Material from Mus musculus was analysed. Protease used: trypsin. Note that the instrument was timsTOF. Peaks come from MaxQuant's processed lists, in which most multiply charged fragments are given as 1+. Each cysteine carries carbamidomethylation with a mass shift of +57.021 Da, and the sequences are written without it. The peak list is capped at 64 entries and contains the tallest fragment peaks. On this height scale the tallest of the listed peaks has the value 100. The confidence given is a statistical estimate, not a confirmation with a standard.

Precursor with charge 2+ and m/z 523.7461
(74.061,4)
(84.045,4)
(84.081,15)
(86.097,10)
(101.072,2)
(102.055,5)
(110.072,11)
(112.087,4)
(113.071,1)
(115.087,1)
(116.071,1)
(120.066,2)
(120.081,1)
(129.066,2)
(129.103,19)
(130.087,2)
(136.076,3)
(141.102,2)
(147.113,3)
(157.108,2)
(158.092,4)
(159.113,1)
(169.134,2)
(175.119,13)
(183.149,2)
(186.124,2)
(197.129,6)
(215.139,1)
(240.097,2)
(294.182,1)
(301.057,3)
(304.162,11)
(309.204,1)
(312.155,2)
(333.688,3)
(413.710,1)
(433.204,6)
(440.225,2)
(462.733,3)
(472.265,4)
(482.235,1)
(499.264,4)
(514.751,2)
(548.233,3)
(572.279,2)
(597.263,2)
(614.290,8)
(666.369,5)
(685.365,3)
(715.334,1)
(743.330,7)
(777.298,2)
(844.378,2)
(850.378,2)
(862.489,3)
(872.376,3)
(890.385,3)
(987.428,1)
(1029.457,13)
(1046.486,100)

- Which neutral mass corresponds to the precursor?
  1045.478 Da, obtained as 2 × (m/z − 1.00728).

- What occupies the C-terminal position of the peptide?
  Arginine [R].

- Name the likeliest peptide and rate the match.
  RLGGDDEER (confidence 99%)

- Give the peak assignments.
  {"84.045": "imm. E-18", "86.097": "imm. L/I", "102.055": "imm. E", "112.087": "imm. R-17", "157.108": "y1-18", "158.092": "y1-17", "175.119": "y1", "304.162": "y2", "309.204": "b3-18", "433.204": "y3", "482.235": "b5-17", "499.264": "b5", "548.233": "y4", "597.263": "b6-17", "614.290": "b6", "715.334": "a7", "743.330": "b7", "777.298": "y7", "844.378": "a8", "872.376": "b8", "890.385": "y8", "1046.486": "precursor"}

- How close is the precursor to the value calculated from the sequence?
  The calculated value is m/z 523.7467, and the resulting error is -1.1 ppm.

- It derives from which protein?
  Eukaryotic translation initiation factor 3 subunit A (Eif3a, P23116), residues 938 to 946.

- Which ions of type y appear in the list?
  y1, y2, y3, y4, y7 and y8.